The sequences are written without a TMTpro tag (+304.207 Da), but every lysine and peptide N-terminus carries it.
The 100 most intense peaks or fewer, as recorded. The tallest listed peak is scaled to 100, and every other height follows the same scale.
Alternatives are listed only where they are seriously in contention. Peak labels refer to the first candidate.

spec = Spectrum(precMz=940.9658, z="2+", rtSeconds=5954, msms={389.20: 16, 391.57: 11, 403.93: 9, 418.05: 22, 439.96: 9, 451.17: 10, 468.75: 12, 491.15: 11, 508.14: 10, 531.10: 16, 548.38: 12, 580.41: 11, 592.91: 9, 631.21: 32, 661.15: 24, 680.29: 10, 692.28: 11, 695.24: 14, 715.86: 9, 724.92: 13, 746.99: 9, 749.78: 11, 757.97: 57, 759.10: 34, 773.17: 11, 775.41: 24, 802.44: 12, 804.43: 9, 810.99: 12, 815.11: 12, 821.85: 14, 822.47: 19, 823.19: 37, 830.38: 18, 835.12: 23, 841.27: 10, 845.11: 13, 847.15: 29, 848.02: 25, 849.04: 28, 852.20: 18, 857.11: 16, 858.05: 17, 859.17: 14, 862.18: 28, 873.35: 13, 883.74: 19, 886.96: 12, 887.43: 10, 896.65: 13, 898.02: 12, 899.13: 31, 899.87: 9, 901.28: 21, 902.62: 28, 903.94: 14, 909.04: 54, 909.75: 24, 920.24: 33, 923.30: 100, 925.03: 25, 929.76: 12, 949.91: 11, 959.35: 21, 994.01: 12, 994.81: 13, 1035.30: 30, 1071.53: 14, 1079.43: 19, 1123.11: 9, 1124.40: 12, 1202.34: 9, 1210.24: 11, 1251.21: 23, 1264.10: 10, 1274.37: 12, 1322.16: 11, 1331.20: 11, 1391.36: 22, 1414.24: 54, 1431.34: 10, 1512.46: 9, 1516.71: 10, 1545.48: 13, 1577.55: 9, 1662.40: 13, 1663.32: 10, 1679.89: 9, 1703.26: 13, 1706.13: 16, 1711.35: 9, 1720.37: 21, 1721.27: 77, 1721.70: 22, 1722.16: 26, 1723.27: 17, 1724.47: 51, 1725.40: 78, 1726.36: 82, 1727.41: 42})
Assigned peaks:
757.97 → y4
759.10 → y4 13C
631.21 → b2
847.15 → b4
1210.24 → b7
887.43 → y5
451.17 → y1
439.96 → a1
Possible peptides: {"YYSEFESGM[Dioxidation]K": 0.40}
Neutral mass: 1879.917 Da

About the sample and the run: Sample organism: Bacillus phage SPO1. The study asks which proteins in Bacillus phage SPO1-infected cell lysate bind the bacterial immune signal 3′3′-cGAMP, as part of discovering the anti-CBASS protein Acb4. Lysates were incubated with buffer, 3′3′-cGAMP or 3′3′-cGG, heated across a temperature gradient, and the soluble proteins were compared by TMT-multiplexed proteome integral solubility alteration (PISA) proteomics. Recorded for this sample: material: phage-infected cell lysate; extract: soluble protein after heat treatment (PISA); multiplexed conditions: buffer control, 3′3′-cGAMP 200 µM, 3′3′-cGG 200 µM; heat gradient 48–58 °C. Digestion was done with trypsin. MS instrument: Orbitrap Eclipse | fragmentation: CID. Low-resolution MS/MS; allow 0.5 m/z on fragment masses.